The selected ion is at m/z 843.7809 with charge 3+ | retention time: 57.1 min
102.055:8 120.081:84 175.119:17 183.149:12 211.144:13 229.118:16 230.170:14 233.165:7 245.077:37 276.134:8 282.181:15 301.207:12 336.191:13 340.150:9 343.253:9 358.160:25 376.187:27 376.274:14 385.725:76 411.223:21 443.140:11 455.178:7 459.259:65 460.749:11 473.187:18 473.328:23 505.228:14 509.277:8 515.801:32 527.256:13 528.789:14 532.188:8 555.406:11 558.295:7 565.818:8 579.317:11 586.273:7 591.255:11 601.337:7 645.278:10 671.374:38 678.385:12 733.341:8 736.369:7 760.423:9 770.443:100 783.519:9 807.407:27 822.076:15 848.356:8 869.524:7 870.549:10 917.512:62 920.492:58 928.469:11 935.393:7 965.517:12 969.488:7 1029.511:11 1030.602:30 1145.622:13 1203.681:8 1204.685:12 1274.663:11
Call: [+229.1629]-YDVEALPLAEAVTGLLHEM[+15.9949]GR (90%)
Mods: a TMT 6/10/11-plex tag on the N-terminus and oxidation on M19; Calculated mass: 2528.3148 Da; Share of listed intensity explained: 14%; Protein: Aminopeptidase (DQK91_10095, A0A6P1ZL25); Location: 36-56; Taxon: Oceanidesulfovibrio marinus; Stretches of unproven order: Y1-E4, P7-V12, G14-L16, H17-G20
Identified fragments:
Imm-E: 102.06
y1: 175.12
tag ion: 230.17
y5: 645.28
b4: 736.37
b5: 807.41
b6: 920.49
y8: 928.47
y9-CH4SO: 965.52
y9: 1029.51

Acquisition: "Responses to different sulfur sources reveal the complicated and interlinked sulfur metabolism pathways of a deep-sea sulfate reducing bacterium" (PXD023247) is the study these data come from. Sample from Oceanidesulfovibrio marinus. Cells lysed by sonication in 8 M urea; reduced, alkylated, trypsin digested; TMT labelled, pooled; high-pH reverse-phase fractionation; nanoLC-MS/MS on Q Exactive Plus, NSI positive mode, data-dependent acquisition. Proteins were digested with trypsin. These are HCD spectra acquired on Q Exactive Plus.